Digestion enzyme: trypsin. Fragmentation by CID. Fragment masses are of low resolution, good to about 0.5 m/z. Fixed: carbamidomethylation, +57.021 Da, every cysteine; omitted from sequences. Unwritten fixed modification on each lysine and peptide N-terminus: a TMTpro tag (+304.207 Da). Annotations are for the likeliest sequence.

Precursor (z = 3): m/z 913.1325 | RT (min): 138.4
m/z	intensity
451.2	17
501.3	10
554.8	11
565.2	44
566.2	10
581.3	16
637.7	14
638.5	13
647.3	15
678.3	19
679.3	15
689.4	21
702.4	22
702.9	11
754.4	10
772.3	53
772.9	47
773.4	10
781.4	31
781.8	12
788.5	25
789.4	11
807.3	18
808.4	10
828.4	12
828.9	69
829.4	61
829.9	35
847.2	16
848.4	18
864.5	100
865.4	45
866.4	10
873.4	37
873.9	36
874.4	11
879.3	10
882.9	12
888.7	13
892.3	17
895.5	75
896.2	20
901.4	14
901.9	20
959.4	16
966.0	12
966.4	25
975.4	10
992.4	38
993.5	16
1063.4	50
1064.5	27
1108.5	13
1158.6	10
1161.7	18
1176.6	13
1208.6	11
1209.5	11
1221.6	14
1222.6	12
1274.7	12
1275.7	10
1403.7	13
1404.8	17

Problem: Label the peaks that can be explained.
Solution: 451.2 -> y3, 565.2 -> y4, 678.3 -> y5, 807.3 -> y6, 992.4 -> y8, 1063.4 -> y9, 1176.6 -> y10, 689.4 -> b4, 788.5 -> b5, 1161.7 -> b8, 1274.7 -> b9, 1403.7 -> b10, 781.4 -> b12²⁺, 873.4 -> b14²⁺, 966.0 -> b16²⁺, 1208.6 -> b20²⁺, 1158.6 -> y10-H2O, 772.3 -> b12-H2O²⁺, 828.9 -> b13-H2O²⁺, 864.5 -> b14-H2O²⁺ or y7, 975.4 -> y17²⁺ or y8-NH3, 566.2 -> y4 13C, 789.4 -> b5 13C, 808.4 -> y6 13C, 993.5 -> y8 13C, 1064.5 -> y9 13C, 1275.7 -> b9 13C

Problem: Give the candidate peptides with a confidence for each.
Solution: SLAIVDEELEGTLAQGELNEM[+15.9949]R (very high, 99%)

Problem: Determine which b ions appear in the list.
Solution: b4, b5, b8, b9, b10, b12, b14, b16 and b20.